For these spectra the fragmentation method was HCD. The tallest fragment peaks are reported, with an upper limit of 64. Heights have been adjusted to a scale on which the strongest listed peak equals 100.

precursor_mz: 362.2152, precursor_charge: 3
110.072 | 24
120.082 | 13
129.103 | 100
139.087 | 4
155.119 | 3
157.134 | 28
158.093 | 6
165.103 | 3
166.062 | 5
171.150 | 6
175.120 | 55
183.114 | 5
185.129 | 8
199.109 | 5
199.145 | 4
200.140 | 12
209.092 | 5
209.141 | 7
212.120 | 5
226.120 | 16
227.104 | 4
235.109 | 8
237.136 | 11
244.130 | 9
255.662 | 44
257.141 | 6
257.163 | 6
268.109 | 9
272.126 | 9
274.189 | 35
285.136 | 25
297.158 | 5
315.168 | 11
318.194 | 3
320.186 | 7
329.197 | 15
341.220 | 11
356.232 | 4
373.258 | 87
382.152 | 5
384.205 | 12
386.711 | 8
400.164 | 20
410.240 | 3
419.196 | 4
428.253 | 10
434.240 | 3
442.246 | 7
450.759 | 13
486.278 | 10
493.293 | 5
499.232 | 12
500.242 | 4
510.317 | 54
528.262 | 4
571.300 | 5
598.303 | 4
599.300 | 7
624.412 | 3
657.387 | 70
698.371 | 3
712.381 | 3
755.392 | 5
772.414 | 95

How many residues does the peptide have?
9 residues long.

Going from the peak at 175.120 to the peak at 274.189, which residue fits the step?
The residue mass of valine (V) is 99.068, which matches the gap of 99.069.

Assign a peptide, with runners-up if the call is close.
1. LAKDFHVVR: 0.99

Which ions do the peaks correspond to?
110.072 → immonium H
120.082 → immonium F
157.134 → a2
158.093 → y1-NH3
171.150 → int. VV-CO
175.120 → y1
185.129 → b2
199.145 → int. VV
200.140 → int. AK
209.141 → int. HV-CO
237.136 → int. HV
244.130 → int. KD
255.662 → y4²⁺
257.141 → int. FH-CO
257.163 → y2-NH3
274.189 → y2
285.136 → int. FH
315.168 → int. AKD
329.197 → y5²⁺
356.232 → y3-NH3
373.258 → y3
384.205 → int. FHV
386.711 → y6²⁺
400.164 → int. DFH
410.240 → b4-H2O
428.253 → b4
442.246 → y7-NH3²⁺
450.759 → y7²⁺
486.278 → y8²⁺
493.293 → y4-NH3
499.232 → int. DFHV
510.317 → y4
528.262 → int. KDFH
657.387 → y5
712.381 → b6
755.392 → y6-NH3
772.414 → y6